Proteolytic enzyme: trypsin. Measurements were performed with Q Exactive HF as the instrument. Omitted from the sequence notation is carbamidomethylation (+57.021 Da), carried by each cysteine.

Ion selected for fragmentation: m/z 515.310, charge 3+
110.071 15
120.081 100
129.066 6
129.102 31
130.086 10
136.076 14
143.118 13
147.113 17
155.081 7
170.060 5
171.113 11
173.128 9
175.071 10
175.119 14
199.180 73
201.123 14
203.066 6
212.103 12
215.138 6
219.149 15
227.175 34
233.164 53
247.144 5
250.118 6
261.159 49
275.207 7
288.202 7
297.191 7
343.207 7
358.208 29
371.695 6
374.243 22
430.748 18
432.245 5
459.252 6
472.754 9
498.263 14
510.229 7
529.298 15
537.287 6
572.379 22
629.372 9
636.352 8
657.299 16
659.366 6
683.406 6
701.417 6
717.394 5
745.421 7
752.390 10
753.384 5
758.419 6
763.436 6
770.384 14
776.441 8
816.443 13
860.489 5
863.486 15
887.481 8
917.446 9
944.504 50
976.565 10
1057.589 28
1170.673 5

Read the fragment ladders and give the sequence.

The neutral mass of the precursor (m/z 515.310, 3+) is 1542.908 Da.

y series, read from the C-terminus, beginning at water plus a proton (19.018):
y1 147.113: +128.095 = K
y2 275.207: +128.094 = K
y? 572.379: +297.172 = an open gap
y? 701.417: +129.038 = E
y? 816.443: +115.026 = D
y? 887.481: +71.038 = A
y? 944.504: +57.023 = G
y? 1057.589: +113.085 = L/I
y? 1170.673: +113.084 = L/I
Subtracting the last y ion from MH+: 373.24 = an open gap

Start at 1.007 (a proton) and follow the b series from the N-terminus:
b2 227.175: +226.168 = a mass that would fit L/I + L/I
b3 374.243: +147.068 = F

What the steps support is [226.168]FLLGADE[297.172]KK; they leave the rest open. Each L may be isoleucine.

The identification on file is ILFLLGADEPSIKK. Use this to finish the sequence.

226.168 = IL (calculated 226.168)
297.172 = PSI (calculated 297.169)
The whole peptide comes to 1542.902 Da, against 1542.908 measured.

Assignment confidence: near certain
Fragment annotation: y1 (147.113), y2 (275.207), y5 (572.379), y6 (701.417), y7 (816.443), y8 (887.481), y9 (944.504), y9^2 (472.754), y10 (1057.589), y10^2 (529.298), y11 (1170.673), y12^2 (659.366), b2 (227.175), b3 (374.243), y1-H2O (129.102), y1-NH3 (130.086), y6-H2O (683.406), a2 (199.180), internal GA (129.066), internal LG-CO (143.118), internal LG (171.113), internal SI-CO (173.128), internal SI (201.123), internal LF-CO (233.164), internal LF (261.159), imm F (120.081)